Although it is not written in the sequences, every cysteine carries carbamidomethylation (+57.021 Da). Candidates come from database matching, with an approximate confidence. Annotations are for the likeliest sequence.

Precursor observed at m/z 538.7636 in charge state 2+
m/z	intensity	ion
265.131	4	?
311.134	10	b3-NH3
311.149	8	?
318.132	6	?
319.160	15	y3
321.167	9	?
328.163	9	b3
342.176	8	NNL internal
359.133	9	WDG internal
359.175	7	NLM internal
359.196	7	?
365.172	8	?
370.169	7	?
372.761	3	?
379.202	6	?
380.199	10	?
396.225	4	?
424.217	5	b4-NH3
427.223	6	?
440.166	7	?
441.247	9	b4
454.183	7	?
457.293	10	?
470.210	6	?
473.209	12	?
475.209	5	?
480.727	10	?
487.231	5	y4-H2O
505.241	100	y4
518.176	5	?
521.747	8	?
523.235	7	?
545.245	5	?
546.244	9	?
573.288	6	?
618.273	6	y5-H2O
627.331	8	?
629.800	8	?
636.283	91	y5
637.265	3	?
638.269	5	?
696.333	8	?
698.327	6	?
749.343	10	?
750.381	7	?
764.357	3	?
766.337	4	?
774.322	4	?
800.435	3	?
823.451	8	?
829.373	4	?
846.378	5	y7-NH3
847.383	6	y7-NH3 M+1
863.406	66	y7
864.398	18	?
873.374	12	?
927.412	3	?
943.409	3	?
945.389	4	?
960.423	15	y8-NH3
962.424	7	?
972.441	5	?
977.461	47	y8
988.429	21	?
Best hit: VNNLMWDGK
Match confidence: high, 99%
Modifications: none; Formula: C47H73N13O14S; Calculated monoisotopic mass: 1075.5121 Da; Matched intensity: 56%; Bonds covered: 6 of 8; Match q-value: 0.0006; Source protein: Small ribosomal subunit protein uS7 (rpsG, A5FMY4); Stretches of unproven order: D7-K9

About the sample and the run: The biological source of the sample is Flavobacterium johnsoniae. Experimental condition: medium: CYE medium. Digestion of the proteins employed trypsin. Instrument used: timsTOF Pro.